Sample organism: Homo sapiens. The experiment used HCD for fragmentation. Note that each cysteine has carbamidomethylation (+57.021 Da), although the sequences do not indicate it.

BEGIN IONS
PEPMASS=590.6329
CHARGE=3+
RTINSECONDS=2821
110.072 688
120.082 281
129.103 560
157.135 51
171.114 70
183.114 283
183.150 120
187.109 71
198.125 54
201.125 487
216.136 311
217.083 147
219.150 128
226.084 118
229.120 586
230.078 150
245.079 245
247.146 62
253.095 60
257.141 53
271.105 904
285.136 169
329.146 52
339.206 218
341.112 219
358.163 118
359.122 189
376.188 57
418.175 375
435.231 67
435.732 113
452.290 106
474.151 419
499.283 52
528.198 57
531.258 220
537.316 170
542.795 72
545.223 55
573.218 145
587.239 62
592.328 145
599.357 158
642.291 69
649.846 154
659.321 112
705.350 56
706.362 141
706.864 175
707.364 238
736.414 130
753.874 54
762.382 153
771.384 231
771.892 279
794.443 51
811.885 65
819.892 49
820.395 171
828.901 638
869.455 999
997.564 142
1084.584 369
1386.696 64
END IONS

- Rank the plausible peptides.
  IDENDVSKPLQIFHD, probability 0.99

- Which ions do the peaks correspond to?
  - 869.455: y7
- 271.105: y2
- 110.072: imm H
- 828.901: y14++
- 229.120: b2
- 201.125: a2
- 474.151: internal DEND
- 418.175: y3
- 1084.584: y9
- 216.136: internal SK
- 120.082: imm F
- 771.892: y13++ 13C
- 245.079: internal DE
- 707.364: y12++ 13C
- 771.384: y13++
- 531.258: y4
- 341.112: internal DEN-H2O
- 339.206: internal PLQ
- 359.122: internal DEN
- 706.864: y12++
- 820.395: y14-NH3++
- 285.136: internal FH
- 599.357: internal PLQIF
- 649.846: y11++
- 762.382: y13-H2O++
- 230.078: internal ND
- 217.083: internal DE-CO
- 592.328: y10++
- 736.414: internal PLQIFH
- 358.163: b3
- 659.321: y5
- 452.290: internal PLQI
- 542.795: y9++
- 187.109: internal VS
- 642.291: y5-NH3
- 435.231: y7++
- 587.239: b5
- 253.095: y2-H2O
- 198.125: internal SK-H2O
- 257.141: internal FH-CO
- 499.283: y8++
- 329.146: internal NDV
- 819.892: y14-H2O++

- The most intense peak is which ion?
  m/z 869.455 is y7: the last 7 residues (PLQIFHD), charge 1+.